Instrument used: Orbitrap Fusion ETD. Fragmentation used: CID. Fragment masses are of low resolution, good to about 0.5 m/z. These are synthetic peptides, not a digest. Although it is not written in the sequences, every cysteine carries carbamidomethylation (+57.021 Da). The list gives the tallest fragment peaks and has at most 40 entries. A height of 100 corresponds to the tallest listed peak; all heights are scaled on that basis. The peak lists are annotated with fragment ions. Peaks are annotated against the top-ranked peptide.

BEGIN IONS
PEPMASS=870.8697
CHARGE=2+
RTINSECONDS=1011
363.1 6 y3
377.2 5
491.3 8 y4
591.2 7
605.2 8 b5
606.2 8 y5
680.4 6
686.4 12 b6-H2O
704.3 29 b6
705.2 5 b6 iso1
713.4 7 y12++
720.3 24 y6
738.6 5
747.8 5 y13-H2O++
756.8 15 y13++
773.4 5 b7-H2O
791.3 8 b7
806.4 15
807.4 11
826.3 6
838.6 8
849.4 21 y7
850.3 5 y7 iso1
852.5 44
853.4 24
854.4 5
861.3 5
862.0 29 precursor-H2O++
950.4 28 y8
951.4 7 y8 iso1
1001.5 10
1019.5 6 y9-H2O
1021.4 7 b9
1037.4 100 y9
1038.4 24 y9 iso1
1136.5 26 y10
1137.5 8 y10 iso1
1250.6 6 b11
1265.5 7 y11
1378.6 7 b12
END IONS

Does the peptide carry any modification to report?
No reportable modification.

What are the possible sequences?
* LDSCEVSTENDQSTR [high]

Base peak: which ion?
The peak at m/z 1037.4 comes from y9, that is, the last 9 residues (STENDQSTR), charge 1+.

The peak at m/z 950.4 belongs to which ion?
The ion y8 accounts for m/z 950.4: the last 8 residues (TENDQSTR), charge 1+.

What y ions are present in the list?
y3, y4, y5, y6, y7, y8, y9, y10, y11, y12 and y13.

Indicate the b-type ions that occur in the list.
b5, b6, b7, b9, b11 and b12.